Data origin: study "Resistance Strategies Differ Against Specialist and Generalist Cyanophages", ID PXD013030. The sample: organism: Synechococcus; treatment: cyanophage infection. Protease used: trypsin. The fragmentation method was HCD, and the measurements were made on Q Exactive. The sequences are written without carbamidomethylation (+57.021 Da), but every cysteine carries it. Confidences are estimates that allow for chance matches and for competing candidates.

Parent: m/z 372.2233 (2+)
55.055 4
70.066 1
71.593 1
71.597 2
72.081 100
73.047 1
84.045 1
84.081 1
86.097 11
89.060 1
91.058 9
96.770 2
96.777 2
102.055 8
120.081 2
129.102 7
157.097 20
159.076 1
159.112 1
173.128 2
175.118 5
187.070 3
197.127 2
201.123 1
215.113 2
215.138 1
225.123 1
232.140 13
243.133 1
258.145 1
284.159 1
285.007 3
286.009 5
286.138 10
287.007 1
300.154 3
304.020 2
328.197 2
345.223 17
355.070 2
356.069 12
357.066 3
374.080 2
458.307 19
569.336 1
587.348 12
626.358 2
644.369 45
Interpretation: IGDLIGR
Match confidence: low
Other candidates: IGDLLGR (low)
The I/L forms fit the peaks equally well.
Measured neutral mass: 742.432 Da
Interpreted peaks, taking the likeliest candidate:
55.055 4 unknown
70.066 1 unknown
71.593 1 unknown
71.597 2 unknown
72.081 100 unknown
73.047 1 unknown
84.045 1 unknown
84.081 1 unknown
86.097 11 Imm-L/I
89.060 1 unknown
91.058 9 unknown
96.770 2 unknown
96.777 2 unknown
102.055 8 unknown
120.081 2 unknown
129.102 7 unknown
157.097 20 unknown
159.076 1 unknown
159.112 1 unknown
173.128 2 unknown
175.118 5 y1
187.070 3 unknown
197.127 2 unknown
201.123 1 unknown
215.113 2 y2-17
215.138 1 unknown
225.123 1 unknown
232.140 13 y2
243.133 1 unknown
258.145 1 a3
284.159 1 unknown
285.007 3 unknown
286.009 5 unknown
286.138 10 b3
287.007 1 unknown
300.154 3 unknown
304.020 2 unknown
328.197 2 y3-17
345.223 17 y3
355.070 2 unknown
356.069 12 unknown
357.066 3 unknown
374.080 2 unknown
458.307 19 y4
569.336 1 unknown
587.348 12 unknown
626.358 2 unknown
644.369 45 unknown